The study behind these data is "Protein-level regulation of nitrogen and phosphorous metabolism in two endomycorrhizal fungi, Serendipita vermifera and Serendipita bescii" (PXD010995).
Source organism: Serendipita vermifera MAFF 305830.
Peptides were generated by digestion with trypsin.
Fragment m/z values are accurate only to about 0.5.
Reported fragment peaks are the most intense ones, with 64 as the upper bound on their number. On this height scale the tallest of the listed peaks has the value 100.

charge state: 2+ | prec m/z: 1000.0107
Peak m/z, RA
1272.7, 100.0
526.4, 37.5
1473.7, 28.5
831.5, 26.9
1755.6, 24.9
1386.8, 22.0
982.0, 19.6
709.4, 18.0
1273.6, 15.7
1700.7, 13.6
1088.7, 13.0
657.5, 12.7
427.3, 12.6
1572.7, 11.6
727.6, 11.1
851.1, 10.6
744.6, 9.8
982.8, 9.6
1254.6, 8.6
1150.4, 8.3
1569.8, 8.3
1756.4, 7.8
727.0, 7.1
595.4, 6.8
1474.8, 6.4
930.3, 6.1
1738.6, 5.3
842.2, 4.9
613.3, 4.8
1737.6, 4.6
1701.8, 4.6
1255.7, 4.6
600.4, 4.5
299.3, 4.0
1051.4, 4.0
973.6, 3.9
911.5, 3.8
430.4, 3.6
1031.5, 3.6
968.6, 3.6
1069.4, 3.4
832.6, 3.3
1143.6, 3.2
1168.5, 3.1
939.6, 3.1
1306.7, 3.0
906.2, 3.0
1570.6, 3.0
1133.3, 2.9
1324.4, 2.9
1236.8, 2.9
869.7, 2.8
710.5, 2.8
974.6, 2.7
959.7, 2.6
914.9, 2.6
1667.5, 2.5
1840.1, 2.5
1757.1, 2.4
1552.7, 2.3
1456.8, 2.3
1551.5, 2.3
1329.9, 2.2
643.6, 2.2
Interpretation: [Carbamidomethyl]-IQQVSNPSGTVSSGGLGEPK, high, 85%
Monoisotopic mass: 1998.0018 Da
Precursor error: +2.5 ppm
Cleavages seen: 15 of 19
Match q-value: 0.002
Measured neutral mass: 1998.007 Da
What each peak is: 430.4 (y4); 600.4 (y6); 657.5 (y7); 744.6 (y8); 831.5 (y9); 1031.5 (y11); 1088.7 (y12); 1272.7 (y14); 1386.8 (y15); 1473.7 (y16); 1572.7 (y17); 1700.7 (y18); 851.1 (y18^2); 914.9 (y19^2); 299.3 (b2); 427.3 (b3); 526.4 (b4); 613.3 (b5); 727.6 (b6); 911.5 (b8); 968.6 (b9); 1069.4 (b10); 1168.5 (b11); 1569.8 (b16); 1755.6 (b18); 1254.6 (y14-H2O); 595.4 (b5-H2O); 709.4 (b6-H2O); 1552.7 (b16-NH3); 832.6 (y9 13C); 1273.6 (y14 13C); 1474.8 (y16 13C); 1570.6 (b16 13C); 1701.8 (y18 13C)